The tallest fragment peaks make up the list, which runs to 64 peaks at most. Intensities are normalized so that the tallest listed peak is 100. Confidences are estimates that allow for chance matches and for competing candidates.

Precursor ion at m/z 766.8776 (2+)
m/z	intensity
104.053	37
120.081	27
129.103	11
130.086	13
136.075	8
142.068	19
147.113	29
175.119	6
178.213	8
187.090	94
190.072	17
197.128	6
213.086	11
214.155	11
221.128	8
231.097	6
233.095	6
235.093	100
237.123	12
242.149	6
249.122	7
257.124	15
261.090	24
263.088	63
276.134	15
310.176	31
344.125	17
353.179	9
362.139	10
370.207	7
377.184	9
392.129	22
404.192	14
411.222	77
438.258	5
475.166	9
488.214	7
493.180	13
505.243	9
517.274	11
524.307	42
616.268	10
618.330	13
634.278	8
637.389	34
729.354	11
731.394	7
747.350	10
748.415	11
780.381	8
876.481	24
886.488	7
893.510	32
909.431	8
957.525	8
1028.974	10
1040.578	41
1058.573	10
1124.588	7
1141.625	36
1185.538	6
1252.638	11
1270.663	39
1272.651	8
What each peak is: [(147.113, "y1 +K"), (310.176, "y2 +Y"), (411.222, "y3 +T"), (524.307, "y4 +I"), (637.389, "y5 +L"), (893.510, "y7 +QQ"), (1040.578, "y8 +F"), (1141.625, "y9 +T"), (1270.663, "y10 +E"), (263.088, "b2 +MM"), (392.129, "b3 +E"), (493.180, "b4 +T"), (129.103, "y1-18"), (130.086, "y1-17"), (748.415, "y6-17"), (876.481, "y7-17"), (438.258, "y7-18(2+)"), (1124.588, "y9-17"), (475.166, "b4-18"), (235.093, "a2"), (213.086, "internal ET-18"), (214.155, "internal QL-28"), (221.128, "internal TF-28"), (231.097, "internal ET"), (233.095, "internal ME-28"), (242.149, "internal QL"), (249.122, "internal TF"), (257.124, "internal QQ"), (261.090, "internal ME"), (276.134, "internal FQ"), (344.125, "internal MET-18"), (362.139, "internal MET"), (370.207, "internal QQL"), (377.184, "internal TFQ"), (404.192, "internal FQQ"), (505.243, "internal TFQQ"), (517.274, "internal FQQL"), (104.053, "imm. M"), (120.081, "imm. F"), (136.075, "imm. Y")]
Putative IDs:
- MMETFQQLITYK 99%
PTMs: none
Calculated monoisotopic mass: 1531.7415 Da
Bonds covered: 9 of 11

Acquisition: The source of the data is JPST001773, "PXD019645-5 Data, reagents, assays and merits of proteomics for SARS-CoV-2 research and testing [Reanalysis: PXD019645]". Enzyme used for proteolysis: trypsin. Acquisition was done on Orbitrap Fusion Lumos.